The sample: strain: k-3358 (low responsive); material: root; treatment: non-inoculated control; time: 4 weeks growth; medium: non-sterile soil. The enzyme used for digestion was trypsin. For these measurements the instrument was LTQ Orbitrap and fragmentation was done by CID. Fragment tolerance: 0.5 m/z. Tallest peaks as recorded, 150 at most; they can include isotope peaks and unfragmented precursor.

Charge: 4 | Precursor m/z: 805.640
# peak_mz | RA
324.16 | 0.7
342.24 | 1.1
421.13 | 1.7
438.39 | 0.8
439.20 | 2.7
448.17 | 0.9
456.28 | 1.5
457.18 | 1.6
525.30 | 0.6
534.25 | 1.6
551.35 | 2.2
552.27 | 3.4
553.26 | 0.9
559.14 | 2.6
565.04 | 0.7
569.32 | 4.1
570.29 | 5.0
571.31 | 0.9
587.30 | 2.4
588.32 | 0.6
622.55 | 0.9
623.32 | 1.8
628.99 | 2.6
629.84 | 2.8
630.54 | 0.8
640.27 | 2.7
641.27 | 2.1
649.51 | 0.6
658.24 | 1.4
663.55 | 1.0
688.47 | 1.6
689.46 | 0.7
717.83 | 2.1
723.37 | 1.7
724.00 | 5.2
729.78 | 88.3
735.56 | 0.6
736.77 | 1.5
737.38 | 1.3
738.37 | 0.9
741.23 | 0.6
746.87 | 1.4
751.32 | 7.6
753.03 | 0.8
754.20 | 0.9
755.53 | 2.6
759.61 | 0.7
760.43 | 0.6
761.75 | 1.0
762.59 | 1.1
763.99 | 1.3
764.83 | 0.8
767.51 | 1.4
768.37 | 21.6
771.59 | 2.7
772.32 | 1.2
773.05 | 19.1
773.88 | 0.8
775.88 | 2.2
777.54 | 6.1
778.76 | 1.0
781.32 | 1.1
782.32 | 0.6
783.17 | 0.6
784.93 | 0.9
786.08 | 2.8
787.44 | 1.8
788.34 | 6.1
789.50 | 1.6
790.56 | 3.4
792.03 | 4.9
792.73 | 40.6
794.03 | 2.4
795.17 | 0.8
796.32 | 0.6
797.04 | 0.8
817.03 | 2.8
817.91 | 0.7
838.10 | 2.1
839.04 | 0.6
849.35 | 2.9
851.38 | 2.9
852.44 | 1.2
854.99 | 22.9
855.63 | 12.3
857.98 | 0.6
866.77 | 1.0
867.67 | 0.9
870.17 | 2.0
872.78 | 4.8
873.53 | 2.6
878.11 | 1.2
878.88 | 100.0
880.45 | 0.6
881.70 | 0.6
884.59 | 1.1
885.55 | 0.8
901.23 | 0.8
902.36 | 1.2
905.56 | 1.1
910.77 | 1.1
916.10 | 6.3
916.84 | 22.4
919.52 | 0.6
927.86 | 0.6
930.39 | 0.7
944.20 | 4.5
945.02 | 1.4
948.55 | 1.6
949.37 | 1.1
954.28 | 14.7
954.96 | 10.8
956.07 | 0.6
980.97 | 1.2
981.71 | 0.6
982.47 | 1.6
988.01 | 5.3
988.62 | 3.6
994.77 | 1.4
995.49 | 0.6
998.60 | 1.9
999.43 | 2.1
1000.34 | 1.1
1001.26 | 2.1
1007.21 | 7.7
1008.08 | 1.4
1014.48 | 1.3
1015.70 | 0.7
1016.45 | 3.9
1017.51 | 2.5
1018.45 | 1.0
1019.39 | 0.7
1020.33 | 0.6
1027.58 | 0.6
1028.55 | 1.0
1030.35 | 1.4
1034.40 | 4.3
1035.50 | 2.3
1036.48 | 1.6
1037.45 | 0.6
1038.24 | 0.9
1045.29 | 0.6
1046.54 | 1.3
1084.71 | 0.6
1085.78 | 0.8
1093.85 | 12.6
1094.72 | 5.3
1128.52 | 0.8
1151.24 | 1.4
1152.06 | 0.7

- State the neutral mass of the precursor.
  In daltons, 3218.531, from (m/z − 1.00728) × 4.

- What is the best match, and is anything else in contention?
  GGSGTNLANFDPTTPDRFDKNYYSNLQVK
ID confidence: high, 99%

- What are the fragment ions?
  944.20 y15(2+), 1093.85 y18(2+) +PTT, 729.78 y18(3+), 854.99 y21(3+) +NFD, 878.88 y22(3+) +A, 954.28 y24(3+) +NL, 587.30 b7, 1034.40 b11, 773.05 b16(2+), 569.32 b7-H2O, 570.29 b7-NH3, 640.27 b8-H2O, 1016.45 b11-H2O, 571.31 b7-NH3 M+1, 588.32 b7 M+1, 1035.50 b11 M+1